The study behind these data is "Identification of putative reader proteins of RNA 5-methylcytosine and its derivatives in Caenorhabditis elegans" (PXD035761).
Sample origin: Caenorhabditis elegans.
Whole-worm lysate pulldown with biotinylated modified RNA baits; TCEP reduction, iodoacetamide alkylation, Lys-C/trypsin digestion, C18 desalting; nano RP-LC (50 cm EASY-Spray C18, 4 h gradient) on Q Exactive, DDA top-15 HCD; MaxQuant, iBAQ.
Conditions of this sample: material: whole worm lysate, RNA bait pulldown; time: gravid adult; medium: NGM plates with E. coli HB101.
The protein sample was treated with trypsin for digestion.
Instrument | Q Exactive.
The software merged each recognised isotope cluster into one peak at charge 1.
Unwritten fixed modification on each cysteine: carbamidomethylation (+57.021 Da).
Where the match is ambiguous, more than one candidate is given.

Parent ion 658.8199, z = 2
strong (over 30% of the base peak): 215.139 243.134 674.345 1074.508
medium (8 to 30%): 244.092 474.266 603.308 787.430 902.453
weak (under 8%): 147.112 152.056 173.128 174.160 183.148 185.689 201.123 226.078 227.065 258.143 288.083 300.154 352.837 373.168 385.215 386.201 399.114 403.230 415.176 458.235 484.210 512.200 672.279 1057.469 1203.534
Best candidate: LEGDDLAEAQQK
Est. probability: 99%
Not ruled out: none found
PTMs: none
Calculated monoisotopic mass: 1315.6256 Da
Precursor error: -0.2 ppm
Explained intensity: 88%
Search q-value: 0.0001
Protein's organism: Caenorhabditis elegans
Observed mass: 1315.625 Da
Residues whose order the peaks leave open: none
Ions assigned: 147.112 is y1, 215.139 is a2, 243.134 is b2, 258.143 is y2-NH3, 288.083 is internal GDD, 300.154 is b3, 385.215 is y7-H2O²⁺, 386.201 is y3-NH3, 403.230 is y3, 415.176 is b4, 474.266 is y4, 512.200 is b5-H2O, 603.308 is y5, 674.345 is y6, 787.430 is y7, 902.453 is y8, 1057.469 is y10-NH3, 1074.508 is y10, 1203.534 is y11